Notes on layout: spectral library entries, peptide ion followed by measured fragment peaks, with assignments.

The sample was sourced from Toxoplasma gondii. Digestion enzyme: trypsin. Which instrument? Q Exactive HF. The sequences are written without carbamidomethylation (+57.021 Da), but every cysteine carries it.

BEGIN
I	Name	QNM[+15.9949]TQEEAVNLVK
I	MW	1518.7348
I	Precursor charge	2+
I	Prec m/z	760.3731
| M/Z | Rel. Int. | label |
| --- | --- | --- |
| 111.958 | 7 |  |
| 113.427 | 7 |  |
| 130.086 | 10 | y(1)-NH3 |
| 141.835 | 7 |  |
| 147.112 | 19 | y(1) |
| 166.051 | 8 |  |
| 209.455 | 100 |  |
| 226.083 | 13 | b(2)-NH3 |
| 228.133 | 8 | internal-NL |
| 243.108 | 12 | b(2) |
| 246.179 | 21 | y(2) |
| 251.233 | 8 |  |
| 286.138 | 16 |  |
| 304.065 | 23 |  |
| 359.261 | 9 | y(3) |
| 373.116 | 21 | b(3)-NH3 |
| 374.234 | 10 |  |
| 404.758 | 8 |  |
| 456.156 | 13 |  |
| 460.131 | 9 |  |
| 473.306 | 25 | y(4) |
| 643.414 | 14 | y(6) |
| 719.368 | 16 |  |
| 719.871 | 20 |  |
| 731.255 | 11 | b(6)-NH3 |
| 751.364 | 47 | precursor-H2O++ |
| 772.449 | 25 | y(7) |
| 872.335 | 13 |  |
| 901.491 | 30 | y(8) |
| 902.511 | 10 |  |
| 931.354 | 9 | b(8)-NH3 |
| 1012.511 | 9 | y(9)-NH3 |
| 1029.553 | 20 | y(9) |
| 1130.590 | 28 | y(10) |
| 1143.475 | 10 | b(10)-H2O |
| 1213.646 | 9 |  |
END
Chance of being right: 0.99

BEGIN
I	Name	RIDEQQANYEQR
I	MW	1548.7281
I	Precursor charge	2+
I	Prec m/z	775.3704
| M/Z | Rel. Int. | label |
| --- | --- | --- |
| 112.051 | 63 |  |
| 136.062 | 42 |  |
| 136.075 | 9 | imm Y |
| 152.057 | 18 |  |
| 175.119 | 33 | y(1) |
| 181.101 | 5 |  |
| 208.072 | 5 |  |
| 225.173 | 6 |  |
| 286.152 | 12 | y(2)-NH3 |
| 303.178 | 61 | y(2) |
| 304.025 | 11 |  |
| 304.066 | 9 |  |
| 312.052 | 5 |  |
| 324.059 | 6 |  |
| 330.059 | 22 |  |
| 348.072 | 7 |  |
| 385.220 | 54 | b(3) |
| 453.231 | 4 |  |
| 491.739 | 5 |  |
| 514.262 | 21 | b(4) |
| 524.057 | 9 |  |
| 542.071 | 7 |  |
| 559.765 | 7 | b(9)++ |
| 595.286 | 5 | y(4) |
| 677.286 | 5 |  |
| 718.067 | 8 |  |
| 753.357 | 5 | b(6)-NH3 |
| 754.365 | 9 |  |
| 758.847 | 7 |  |
| 766.368 | 10 | precursor-H2O++ |
| 766.857 | 100 | precursor-NH3++ |
| 770.374 | 7 | b(6) |
| 841.413 | 10 | b(7) |
| 908.439 | 6 | y(7) |
| 955.460 | 10 | b(8) |
| 1036.476 | 14 | y(8) |
| 1090.521 | 6 | a(9) |
| 1118.526 | 10 | b(9) |
| 1119.503 | 5 |  |
| 1165.517 | 40 | y(9) |
| 1219.582 | 9 |  |
| 1247.570 | 39 | b(10) |
| 1248.853 | 5 |  |
| 1280.547 | 7 | y(10) |
| 1281.566 | 5 |  |
| 1375.614 | 9 | b(11) |
| 1376.608 | 10 | y(11)-NH3 |
| 1393.650 | 11 | y(11) |
END
Chance of being right: 0.99

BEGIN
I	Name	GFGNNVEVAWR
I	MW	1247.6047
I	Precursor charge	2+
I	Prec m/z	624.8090
| M/Z | Rel. Int. | label |
| --- | --- | --- |
| 120.081 | 54 | imm F |
| 129.102 | 6 |  |
| 175.119 | 21 | y(1) |
| 177.102 | 48 | a(2) |
| 180.118 | 6 |  |
| 205.098 | 14 | b(2) |
| 209.402 | 66 |  |
| 209.427 | 20 |  |
| 304.034 | 18 |  |
| 309.182 | 17 |  |
| 358.063 | 6 |  |
| 361.196 | 13 | y(2) |
| 428.157 | 9 |  |
| 432.232 | 39 | y(3) |
| 438.670 | 6 |  |
| 456.154 | 11 |  |
| 473.180 | 11 | b(5)-NH3 |
| 531.300 | 37 | y(4) |
| 555.220 | 9 |  |
| 610.814 | 6 |  |
| 628.380 | 15 |  |
| 642.338 | 16 | y(5)-H2O |
| 660.345 | 100 | y(5) |
| 759.425 | 34 | y(6) |
| 815.904 | 7 |  |
| 873.458 | 25 | y(7) |
| 934.896 | 7 |  |
| 987.504 | 7 | y(8) |
| 1027.488 | 17 | y(9)-NH3 |
| 1044.511 | 17 | y(9) |
END
Chance of being right: 0.99